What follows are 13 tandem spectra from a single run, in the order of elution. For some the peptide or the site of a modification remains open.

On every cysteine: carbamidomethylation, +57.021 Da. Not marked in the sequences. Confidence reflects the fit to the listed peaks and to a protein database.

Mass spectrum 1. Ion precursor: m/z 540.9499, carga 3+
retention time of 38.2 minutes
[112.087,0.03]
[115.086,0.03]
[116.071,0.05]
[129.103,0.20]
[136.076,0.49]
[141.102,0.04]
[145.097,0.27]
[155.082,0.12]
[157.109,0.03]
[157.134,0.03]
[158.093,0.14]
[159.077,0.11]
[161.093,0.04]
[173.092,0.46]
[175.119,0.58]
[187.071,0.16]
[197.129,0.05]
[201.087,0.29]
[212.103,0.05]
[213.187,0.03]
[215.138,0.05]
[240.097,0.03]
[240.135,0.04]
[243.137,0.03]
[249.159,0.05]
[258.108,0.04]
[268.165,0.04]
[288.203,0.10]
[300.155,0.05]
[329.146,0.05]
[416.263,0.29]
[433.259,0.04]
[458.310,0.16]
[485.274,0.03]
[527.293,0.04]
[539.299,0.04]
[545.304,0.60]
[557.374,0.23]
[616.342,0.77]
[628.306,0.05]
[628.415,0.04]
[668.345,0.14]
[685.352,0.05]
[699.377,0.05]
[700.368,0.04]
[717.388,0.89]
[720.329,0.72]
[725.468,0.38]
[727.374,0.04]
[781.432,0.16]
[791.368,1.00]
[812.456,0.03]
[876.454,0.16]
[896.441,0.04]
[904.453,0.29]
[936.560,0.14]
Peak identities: 791.368 b7, 717.388 y6, 616.342 y5, 720.329 b6, 545.304 y4, 175.119 y1, 136.076 imm(Y), 173.092 int. TA, 416.263 y3, 904.453 b8, 145.097 int. TA-CO, 187.071 int. DA, 876.454 a8, 158.093 y1-NH3, 155.082 int. TA-H2O, 159.077 int. DA-CO, 288.203 y2, 249.159 a2, 699.377 y6-H2O, 300.155 int. DAL, 215.138 int. LT, 329.146 int. AEQ, 197.129 int. LT-H2O, 527.293 y4-H2O, 433.259 b3, 700.368 y6-NH3, 258.108 int. EQ, 812.456 y7-H2O, 240.097 int. EQ-H2O, 112.087 imm(R-NH3), 157.109 y1-H2O
Potential peptides: {"YLRDGDALTAEQLR": "99%"}
Apparently also in the isolation window: AELEKNPNPAVALVR, 3+, precursor 540.97. Ions: 201.087 b2, 458.310 y4, 557.374 y5, 628.415 y6, 685.352 b6, 725.468 y7, 896.441 b8, 936.560 y9

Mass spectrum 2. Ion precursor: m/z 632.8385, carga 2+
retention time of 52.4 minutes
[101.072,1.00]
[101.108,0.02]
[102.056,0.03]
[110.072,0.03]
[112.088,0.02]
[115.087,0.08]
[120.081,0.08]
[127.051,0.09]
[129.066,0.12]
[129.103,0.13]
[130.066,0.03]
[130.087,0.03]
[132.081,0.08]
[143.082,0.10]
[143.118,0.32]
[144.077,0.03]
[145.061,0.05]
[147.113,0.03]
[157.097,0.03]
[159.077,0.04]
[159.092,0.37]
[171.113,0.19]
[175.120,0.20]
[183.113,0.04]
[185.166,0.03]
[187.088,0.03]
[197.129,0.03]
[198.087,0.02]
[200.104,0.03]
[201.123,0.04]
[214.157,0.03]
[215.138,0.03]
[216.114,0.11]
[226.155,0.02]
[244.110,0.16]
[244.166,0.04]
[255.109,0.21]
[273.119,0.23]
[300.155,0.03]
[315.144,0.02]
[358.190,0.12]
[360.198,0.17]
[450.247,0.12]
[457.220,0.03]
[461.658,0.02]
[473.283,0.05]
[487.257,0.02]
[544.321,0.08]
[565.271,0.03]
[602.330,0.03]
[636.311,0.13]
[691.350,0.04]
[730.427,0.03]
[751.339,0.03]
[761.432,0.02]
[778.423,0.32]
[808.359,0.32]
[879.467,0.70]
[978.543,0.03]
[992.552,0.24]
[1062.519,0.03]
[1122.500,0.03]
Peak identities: 101.072 imm(Q), 879.467 y8, 778.423 y7, 992.552 y9, 273.119 b3, 255.109 b3-H2O, 175.120 y1, 360.198 y3, 127.051 b2-H2O, 544.321 y5, 120.081 imm(F), 473.283 y4, 145.061 b2, 487.257 b5, 112.088 imm(R-NH3)
Potential peptides: {"GSQITFSALGQR": "99%"}
Apparently also in the isolation window: AAGWAGDADAFGR, 2+, precursor 632.79. Ions: 143.082 b2, 200.104 b3, 450.247 y4, 457.220 b5, 565.271 y5, 636.311 y6, 751.339 y7, 808.359 y8, 1122.500 y11

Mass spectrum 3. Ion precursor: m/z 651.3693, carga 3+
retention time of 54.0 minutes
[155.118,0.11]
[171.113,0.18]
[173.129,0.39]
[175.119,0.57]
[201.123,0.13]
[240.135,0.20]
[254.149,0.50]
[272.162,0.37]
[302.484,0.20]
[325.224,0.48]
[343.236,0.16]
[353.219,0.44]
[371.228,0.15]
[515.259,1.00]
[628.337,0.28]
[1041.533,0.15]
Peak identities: 515.259 y4, 175.119 y1, 254.149 b3-H2O, 353.219 b4-H2O, 173.129 int. TV-CO, 272.162 b3, 628.337 y5, 171.113 b2, 343.236 a4, 1041.533 y9, 371.228 b4, 201.123 int. TV
Potential peptides: {"LGTVLGVTGINNGKLPQDR": "90%"}

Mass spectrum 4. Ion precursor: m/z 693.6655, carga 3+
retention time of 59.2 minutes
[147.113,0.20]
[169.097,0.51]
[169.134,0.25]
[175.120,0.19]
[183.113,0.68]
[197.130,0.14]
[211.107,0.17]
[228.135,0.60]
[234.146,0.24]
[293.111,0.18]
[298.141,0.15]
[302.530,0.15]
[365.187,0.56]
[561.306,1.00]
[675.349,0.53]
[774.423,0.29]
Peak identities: 561.306 y5, 228.135 b2, 365.187 y3, 675.349 y6, 774.423 y7, 169.134 int. PV-CO, 234.146 y2, 147.113 y1, 211.107 b2-NH3, 197.130 int. PV
Potential peptides: {"LNFGVHSEEYEVNPVMSK": "90%"}

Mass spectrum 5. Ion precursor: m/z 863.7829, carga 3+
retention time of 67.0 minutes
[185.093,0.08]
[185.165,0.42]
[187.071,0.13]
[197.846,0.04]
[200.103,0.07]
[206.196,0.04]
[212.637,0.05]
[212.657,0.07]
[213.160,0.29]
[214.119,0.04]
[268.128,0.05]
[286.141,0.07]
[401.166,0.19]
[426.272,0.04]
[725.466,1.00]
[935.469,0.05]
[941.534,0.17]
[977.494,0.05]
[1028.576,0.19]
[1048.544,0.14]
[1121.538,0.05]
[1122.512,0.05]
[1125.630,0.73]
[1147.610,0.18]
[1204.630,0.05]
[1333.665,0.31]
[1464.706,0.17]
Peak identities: 725.466 y6, 1125.630 y10, 185.165 a2, 1333.665 b13, 213.160 b2, 1028.576 y9, 401.166 int. PSTD, 1147.610 b11, 1464.706 b14, 941.534 y8, 1048.544 b10, 187.071 int. EG, 185.093 int. PS, 286.141 int. VGE, 200.103 int. AQ, 977.494 b9, 268.128 int. VGE-H2O, 1204.630 b12, 426.272 int. IAQI
Potential peptides: {"VIAQIEGHEAVGEMPSTDPQLIVR": "90%"}

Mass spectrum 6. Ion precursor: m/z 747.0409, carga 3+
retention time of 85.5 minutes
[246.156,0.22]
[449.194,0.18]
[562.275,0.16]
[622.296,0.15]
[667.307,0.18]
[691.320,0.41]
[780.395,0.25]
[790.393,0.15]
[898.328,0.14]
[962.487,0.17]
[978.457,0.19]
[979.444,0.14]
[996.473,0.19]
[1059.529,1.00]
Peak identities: 1059.529 y10, 691.320 y6, 780.395 b7, 996.473 b9, 978.457 b9-H2O, 449.194 y4, 667.307 b6, 962.487 y9, 562.275 y5, 790.393 y7
Potential peptides: {"EHLSEALESLAPTAVELGCGR": "90%"}

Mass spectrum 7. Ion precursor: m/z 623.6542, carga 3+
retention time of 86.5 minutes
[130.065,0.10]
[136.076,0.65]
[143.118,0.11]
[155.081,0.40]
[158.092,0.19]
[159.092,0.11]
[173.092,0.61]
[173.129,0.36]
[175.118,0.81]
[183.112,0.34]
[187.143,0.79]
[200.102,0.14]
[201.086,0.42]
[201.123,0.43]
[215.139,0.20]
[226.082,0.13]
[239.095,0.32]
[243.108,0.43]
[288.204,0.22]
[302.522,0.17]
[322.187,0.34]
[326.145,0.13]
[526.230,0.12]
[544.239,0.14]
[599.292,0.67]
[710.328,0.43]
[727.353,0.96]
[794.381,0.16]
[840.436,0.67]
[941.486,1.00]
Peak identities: 941.486 y7, 727.353 y5, 175.118 y1, 187.143 int. TL-CO, 599.292 y4, 840.436 y6, 136.076 imm(Y), 173.092 a2, 243.108 int. NQ, 710.328 y5-NH3, 201.123 int. TV, 201.086 b2, 173.129 int. TV-CO, 183.112 int. TV-H2O, 322.187 y2, 215.139 int. TL, 158.092 y1-NH3, 544.239 b5, 526.230 b5-H2O
Potential peptides: {"AENQTLATVTLQNYFR": "99%"}

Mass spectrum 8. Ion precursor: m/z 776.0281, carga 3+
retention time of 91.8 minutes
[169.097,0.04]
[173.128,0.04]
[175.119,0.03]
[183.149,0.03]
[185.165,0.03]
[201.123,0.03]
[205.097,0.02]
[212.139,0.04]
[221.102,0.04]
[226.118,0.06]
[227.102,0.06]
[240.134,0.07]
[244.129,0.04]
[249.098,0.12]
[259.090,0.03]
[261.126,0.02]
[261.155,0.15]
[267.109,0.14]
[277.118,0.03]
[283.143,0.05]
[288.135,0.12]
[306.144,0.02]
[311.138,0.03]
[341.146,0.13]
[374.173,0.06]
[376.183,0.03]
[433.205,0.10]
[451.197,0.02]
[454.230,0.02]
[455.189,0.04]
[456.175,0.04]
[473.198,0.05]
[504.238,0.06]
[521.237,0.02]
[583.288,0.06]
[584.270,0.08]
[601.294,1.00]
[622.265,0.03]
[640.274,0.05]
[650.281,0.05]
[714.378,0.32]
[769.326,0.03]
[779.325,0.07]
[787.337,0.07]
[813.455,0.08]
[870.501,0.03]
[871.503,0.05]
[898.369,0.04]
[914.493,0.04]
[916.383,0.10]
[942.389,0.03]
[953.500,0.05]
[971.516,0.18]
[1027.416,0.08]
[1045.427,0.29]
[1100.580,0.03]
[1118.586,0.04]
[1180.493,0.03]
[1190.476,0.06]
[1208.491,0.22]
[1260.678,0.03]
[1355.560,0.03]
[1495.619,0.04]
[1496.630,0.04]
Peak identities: 601.294 y6, 714.378 y7, 1045.427 b8, 1208.491 b9, 971.516 y10, 261.155 y2, 267.109 b2, 341.146 int. PAGD, 249.098 b2-H2O, 288.135 int. FGT-H2O, 916.383 b7, 433.205 y4, 1027.416 b8-H2O, 584.270 y6-NH3, 813.455 y8, 779.325 int. PEFFEE, 787.337 b6, 583.288 y6-H2O, 226.118 int. PAG, 504.238 y5, 374.173 int. PEF, 1190.476 b9-H2O, 227.102 int. PE, 283.143 int. YF-CO, 650.281 int. PEFFE, 953.500 y10-H2O, 640.274 b5, 914.493 y9, 1118.586 y11, 898.369 b7-H2O, 1496.630 b12-H2O M+1, 173.128 int. TV-CO, 1495.619 b12-H2O, 455.189 int. PAGDN, 244.129 y2-NH3, 169.097 int. PA, 311.138 int. YF, 769.326 b6-H2O, 622.265 b5-H2O, 201.123 int. TV, 1100.580 y11-H2O, 376.183 y3, 277.118 int. EF, 1180.493 a9, 1355.560 b10, 259.090 int. EE, 306.144 int. FGT, 205.097 int. FG, 521.237 int. PEFF
Potential peptides: {"EHPEFFEEYFGTVIPAGDNK": "99%"}

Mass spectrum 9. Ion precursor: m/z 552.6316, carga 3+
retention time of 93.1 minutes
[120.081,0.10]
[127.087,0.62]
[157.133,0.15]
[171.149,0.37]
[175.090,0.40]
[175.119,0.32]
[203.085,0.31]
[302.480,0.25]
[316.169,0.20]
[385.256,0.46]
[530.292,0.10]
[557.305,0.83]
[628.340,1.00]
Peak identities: 628.340 y6, 557.305 y5, 385.256 y3, 175.090 a2, 175.119 y1, 203.085 b2, 316.169 b3
Potential peptides: {"AMLLTDGAAAIAGDLPR": "90%"}

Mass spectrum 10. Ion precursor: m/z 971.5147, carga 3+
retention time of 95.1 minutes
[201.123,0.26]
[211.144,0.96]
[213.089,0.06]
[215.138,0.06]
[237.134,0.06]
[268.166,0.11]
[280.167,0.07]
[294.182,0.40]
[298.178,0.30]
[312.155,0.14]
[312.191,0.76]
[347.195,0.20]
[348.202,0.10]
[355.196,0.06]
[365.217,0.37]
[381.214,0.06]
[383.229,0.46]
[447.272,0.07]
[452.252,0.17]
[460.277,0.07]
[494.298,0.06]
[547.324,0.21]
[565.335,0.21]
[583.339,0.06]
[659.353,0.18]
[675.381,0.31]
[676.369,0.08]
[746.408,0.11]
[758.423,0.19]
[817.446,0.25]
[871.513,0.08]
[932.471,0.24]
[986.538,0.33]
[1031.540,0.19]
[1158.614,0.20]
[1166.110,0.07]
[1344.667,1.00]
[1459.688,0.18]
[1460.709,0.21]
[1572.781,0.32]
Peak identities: 1344.667 y13, 312.191 int. PIT, 383.229 int. PITA, 294.182 int. PIT-H2O, 1572.781 y15, 675.381 int. PLHVLD, 298.178 b3, 201.123 b2, 817.446 y8, 932.471 y9, 565.335 b6-H2O, 347.195 y3, 1031.540 y10, 659.353 int. PDVPLH, 1459.688 y14, 312.155 int. PDV, 746.408 y7, 348.202 int. PLH, 460.277 y4, 280.167 b3-H2O, 447.272 int. VPLH, 583.339 b6, 494.298 b5-H2O
Potential peptides: {"SLPITAPDVPLHVLDPSEVDAANTLAEK": "90%"}

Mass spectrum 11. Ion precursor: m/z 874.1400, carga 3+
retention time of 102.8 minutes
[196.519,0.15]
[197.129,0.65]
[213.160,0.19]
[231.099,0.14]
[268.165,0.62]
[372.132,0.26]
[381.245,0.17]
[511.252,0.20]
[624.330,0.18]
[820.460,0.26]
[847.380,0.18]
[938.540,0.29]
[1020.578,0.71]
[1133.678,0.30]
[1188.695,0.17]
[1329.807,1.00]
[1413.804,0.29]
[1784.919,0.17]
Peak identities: 268.165 int. PVA, 1413.804 y12, 938.540 y8, 372.132 int. PNC, 511.252 b6, 624.330 b7, 1188.695 y10, 1784.919 y15
Potential peptides: {"AGDPVAIVLPNCPQHIVAFYAVLR": "90%"}

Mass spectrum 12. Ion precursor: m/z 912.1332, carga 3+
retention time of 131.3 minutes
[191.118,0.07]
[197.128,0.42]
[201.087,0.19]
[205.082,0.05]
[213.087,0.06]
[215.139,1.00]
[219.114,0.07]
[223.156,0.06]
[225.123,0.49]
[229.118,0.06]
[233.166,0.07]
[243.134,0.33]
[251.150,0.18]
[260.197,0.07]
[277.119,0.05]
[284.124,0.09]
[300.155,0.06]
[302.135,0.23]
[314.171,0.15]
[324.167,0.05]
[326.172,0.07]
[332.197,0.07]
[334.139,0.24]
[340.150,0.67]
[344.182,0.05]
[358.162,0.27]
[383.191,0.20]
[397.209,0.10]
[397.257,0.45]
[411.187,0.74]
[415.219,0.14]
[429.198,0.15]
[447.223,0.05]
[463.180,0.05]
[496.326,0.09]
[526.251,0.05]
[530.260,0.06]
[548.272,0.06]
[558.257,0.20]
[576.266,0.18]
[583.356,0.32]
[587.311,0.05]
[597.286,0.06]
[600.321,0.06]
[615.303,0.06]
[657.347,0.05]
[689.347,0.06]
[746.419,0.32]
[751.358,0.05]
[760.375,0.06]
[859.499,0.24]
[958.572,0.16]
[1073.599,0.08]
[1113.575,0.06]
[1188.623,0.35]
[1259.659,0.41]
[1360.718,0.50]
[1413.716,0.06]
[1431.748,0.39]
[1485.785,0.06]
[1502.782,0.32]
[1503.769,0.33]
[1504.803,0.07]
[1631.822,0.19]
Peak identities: 215.139 a2, 411.187 b4-H2O, 340.150 b3-H2O, 1360.718 y12, 225.123 b2-H2O, 397.257 y3, 1259.659 y11, 1431.748 y13, 1188.623 y10, 243.134 b2, 1502.782 y14, 746.419 y6, 583.356 y5, 358.162 b3, 334.139 int. DAF, 859.499 y7, 302.135 int. AET, 558.257 b5-H2O, 201.087 int. AE, 1631.822 y15, 251.150 int. HL, 576.266 b5, 958.572 y8, 429.198 b4, 314.171 int. LAE, 415.219 int. LAET, 496.326 y4, 284.124 int. AET-H2O, 1073.599 y9, 260.197 y2, 326.172 int. ETL-H2O, 332.197 int. AFL, 219.114 int. AF, 191.118 int. AF-CO, 300.155 int. LDA, 229.118 int. LD, 548.272 a5, 689.347 b6, 223.156 int. HL-CO, 447.223 int. LDAF, 344.182 int. ETL, 324.167 int. SVH
Potential peptides: {"ELDAFLAETLEAATADDVLYSVHLK": "99%"}

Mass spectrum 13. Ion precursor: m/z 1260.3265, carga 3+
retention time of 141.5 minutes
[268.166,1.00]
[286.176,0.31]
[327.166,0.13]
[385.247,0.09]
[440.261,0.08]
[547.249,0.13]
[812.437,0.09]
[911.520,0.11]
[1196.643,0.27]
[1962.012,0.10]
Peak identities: 268.166 b3-H2O, 286.176 b3, 1196.643 y11, 327.166 int. PQT, 911.520 y8, 1962.012 y18, 812.437 y7, 385.247 b4
Potential peptides: {"ATIVPQTGYPYLIETAVTYTLTADGIDVAHTLTNR": "60%", "another sequence or form": "40%"}

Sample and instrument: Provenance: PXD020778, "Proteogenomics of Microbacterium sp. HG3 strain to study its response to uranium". Sample from Microbacterium sp. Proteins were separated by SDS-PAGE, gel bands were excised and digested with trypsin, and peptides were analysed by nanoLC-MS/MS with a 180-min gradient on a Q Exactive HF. The sample: strain: HG3. The protease here was trypsin. The instrument used was Q Exactive HF.